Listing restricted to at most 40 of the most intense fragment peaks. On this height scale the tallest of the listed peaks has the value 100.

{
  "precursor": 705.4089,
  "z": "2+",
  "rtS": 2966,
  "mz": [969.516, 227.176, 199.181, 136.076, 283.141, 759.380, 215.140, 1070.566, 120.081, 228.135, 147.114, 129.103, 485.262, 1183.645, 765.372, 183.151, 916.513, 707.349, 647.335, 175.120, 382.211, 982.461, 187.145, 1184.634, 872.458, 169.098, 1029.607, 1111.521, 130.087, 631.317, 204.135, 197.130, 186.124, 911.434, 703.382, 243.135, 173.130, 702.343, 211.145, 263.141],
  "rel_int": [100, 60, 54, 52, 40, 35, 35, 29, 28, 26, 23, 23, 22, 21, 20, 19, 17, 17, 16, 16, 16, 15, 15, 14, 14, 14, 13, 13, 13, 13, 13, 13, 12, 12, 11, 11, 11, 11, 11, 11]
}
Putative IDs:
1. LIITPLGAGNEVGR	0.99
PTMs: none
Molecular formula: C62H108N18O19
Theoretical neutral mass: 1408.8038 Da
Precursor error: -0.4 ppm
Explained intensity: 50%
Bond coverage: 7 of 13
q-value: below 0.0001
Observed mass: 1408.803 Da
Order not shown by the fragments: G7-A8, G9-G13
Marked peaks: 969.516 y10; 227.176 b2; 199.181 a2; 759.380 y8; 215.140 int. IT; 1070.566 y11; 485.262 y10²⁺; 1183.645 y12; 183.151 int. PL-CO; 175.120 y1; 187.145 int. IT-CO; 872.458 y9; 631.317 y6; 197.130 int. IT-H2O; 211.145 int. PL

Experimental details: Peptides were produced with trypsin as the protease. Acquired with HCD fragmentation.